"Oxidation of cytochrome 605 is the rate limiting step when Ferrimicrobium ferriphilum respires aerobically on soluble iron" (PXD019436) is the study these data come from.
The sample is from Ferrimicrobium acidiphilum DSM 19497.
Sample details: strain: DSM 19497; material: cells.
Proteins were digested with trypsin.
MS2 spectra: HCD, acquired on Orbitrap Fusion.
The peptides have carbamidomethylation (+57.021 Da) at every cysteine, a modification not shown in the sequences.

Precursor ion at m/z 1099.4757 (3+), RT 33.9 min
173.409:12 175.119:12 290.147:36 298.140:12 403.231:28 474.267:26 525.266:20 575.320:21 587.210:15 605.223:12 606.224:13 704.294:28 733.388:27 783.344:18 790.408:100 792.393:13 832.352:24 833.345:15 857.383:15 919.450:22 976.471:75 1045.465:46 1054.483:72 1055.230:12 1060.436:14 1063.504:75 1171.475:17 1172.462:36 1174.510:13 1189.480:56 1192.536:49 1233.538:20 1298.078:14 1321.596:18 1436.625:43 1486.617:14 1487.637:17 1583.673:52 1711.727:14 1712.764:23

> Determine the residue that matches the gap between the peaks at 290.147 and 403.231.
The gap equals 113.084 and corresponds to leucine or isoleucine (L/I), which has a residue mass of 113.084.

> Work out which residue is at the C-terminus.
Arginine (R).

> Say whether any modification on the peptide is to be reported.
None to report.

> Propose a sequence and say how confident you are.
AEADSMVQNNEPAEVQFDEESGEGGTTAIDR, 99%

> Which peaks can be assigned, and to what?
175.119: y1, 290.147: y2, 298.140: EPA internal, 403.231: y3, 474.267: y4, 525.266: PAEVQ internal, 575.320: y5, 587.210: b6-H2O, 605.223: b6, 704.294: b7, 733.388: y7, 783.344: y15-H2O++, 790.408: y8, 832.352: b8, 919.450: y9, 976.471: y10, 1045.465: y20-H2O++, 1054.483: y20++, 1060.436: b10, 1063.504: y11, 1171.475: b11-H2O, 1172.462: b11-NH3, 1189.480: b11, 1192.536: y12, 1321.596: y13, 1436.625: y14, 1486.617: b14, 1583.673: y15, 1711.727: y16

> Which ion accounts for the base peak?
m/z 790.408 is identified as y8, representing the last 8 residues (GGTTAIDR), charge 1+.